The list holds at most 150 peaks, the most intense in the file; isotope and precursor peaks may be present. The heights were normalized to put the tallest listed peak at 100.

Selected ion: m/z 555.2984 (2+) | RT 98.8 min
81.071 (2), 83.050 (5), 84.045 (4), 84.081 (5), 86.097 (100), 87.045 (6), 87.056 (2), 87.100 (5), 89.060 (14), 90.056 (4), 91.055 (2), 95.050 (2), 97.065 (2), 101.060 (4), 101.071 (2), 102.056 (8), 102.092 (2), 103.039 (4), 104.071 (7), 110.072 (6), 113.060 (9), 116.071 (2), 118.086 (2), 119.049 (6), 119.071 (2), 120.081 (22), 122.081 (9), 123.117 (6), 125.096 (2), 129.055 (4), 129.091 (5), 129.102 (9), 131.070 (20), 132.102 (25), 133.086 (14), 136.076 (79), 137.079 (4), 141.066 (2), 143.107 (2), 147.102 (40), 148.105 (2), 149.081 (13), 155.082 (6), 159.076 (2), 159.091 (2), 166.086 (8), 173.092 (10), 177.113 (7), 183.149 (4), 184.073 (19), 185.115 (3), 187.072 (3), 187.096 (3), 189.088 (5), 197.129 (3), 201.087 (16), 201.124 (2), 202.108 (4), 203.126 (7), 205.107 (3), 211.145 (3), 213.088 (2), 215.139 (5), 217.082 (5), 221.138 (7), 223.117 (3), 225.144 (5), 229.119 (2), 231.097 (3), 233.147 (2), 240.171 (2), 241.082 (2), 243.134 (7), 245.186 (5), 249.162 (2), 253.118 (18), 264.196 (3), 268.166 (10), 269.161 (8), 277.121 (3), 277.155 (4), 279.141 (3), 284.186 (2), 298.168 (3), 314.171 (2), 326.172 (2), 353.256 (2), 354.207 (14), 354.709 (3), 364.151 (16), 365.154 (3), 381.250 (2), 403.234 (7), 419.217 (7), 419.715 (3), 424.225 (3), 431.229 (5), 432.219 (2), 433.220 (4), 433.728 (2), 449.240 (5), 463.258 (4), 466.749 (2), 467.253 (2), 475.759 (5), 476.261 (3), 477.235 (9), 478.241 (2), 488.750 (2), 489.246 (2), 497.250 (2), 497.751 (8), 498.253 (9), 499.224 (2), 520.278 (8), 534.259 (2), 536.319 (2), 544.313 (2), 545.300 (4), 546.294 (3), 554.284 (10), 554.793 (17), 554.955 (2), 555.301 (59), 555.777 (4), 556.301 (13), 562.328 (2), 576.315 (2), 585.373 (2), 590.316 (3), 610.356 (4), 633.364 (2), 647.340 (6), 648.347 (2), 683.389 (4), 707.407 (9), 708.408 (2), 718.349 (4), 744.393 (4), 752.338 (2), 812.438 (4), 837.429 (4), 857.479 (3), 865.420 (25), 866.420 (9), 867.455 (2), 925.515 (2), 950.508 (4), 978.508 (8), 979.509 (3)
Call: AEYLLGPLYA - high
Calculated mass: 1108.5805 Da
Precursor error: +1.6 ppm
Intensity explained: 38%
Bonds covered: 8 of 9
Neutral mass: 1108.582 Da
Fragment ions:
84.045 → immonium E-H2O
86.097 → immonium L/I
87.100 → immonium L/I M+1
90.056 → y1
102.056 → immonium E
136.076 → immonium Y
137.079 → immonium Y M+1
173.092 → a2
201.087 → b2
253.118 → y2
268.166 → int. LGP
364.151 → b3
365.154 → b3 M+1
381.250 → int. LLGP
431.229 → int. GPLY
449.240 → a4
463.258 → y4
477.235 → b4
478.241 → b4 M+1
520.278 → y5
546.294 → prec-H2O 2+
555.301 → prec 2+
562.328 → a5
590.316 → b5
633.364 → y6
647.340 → b6
648.347 → b6 M+1
744.393 → b7
857.479 → b8

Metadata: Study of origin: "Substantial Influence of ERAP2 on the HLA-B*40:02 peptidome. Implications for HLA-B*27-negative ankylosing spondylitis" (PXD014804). Derived from Homo sapiens. The study asks how the aminopeptidase ERAP2 shapes the peptide repertoire presented by HLA-B*40:02, an MHC class I allele linked to ankylosing spondylitis. HLA-B*40:02-bound peptides from wild-type and CRISPR ERAP2-knockout C1R-B*40:02 transfectant cells were compared by label-free quantitative LC-MS/MS, with three independent preparations per cell line. Recorded for this sample: strain: HMy2.C1R transfected with HLA-B*40:02; material: B lymphoblastoid cells; extract: HLA class I-bound peptides (W6/32 immunoaffinity, acid elution). The peptides were not produced by a protease digestion step. For these measurements the instrument was Q Exactive and fragmentation was done by HCD.